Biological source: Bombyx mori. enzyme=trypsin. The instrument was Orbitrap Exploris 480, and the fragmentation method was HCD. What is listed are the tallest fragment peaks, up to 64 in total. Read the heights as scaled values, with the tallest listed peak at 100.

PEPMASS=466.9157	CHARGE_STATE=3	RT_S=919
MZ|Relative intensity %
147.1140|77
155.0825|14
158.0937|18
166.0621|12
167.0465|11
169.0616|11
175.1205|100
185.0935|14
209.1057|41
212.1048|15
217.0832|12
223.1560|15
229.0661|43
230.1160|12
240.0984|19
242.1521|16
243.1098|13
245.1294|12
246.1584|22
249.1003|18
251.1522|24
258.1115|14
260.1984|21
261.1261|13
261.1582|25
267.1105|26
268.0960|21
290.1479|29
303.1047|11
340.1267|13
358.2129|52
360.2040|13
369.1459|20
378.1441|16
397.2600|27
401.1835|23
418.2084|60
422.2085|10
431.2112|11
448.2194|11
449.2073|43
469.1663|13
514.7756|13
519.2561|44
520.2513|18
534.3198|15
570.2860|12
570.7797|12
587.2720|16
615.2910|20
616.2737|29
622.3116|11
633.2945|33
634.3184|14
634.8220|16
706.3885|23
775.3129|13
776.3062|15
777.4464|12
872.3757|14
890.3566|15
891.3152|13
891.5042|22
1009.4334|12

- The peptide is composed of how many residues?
  12 residues long.

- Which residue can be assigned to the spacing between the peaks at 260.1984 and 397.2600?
  The separation is 137.0616, consistent with histidine (H) at residue mass 137.0589.

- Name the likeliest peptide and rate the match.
  LQEHNATAHHIK
Est. probability: 0.99
Alternatives: none found

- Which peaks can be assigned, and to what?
  y1 147.11
y3 397.26
y2 260.20
y11-NH3^2+ 634.82
b2 242.15
y4 534.32
y11-H2O^2+ 634.32
y9^2+ 514.78
y7 777.45
y10-NH3^2+ 570.78
y10-H2O^2+ 570.29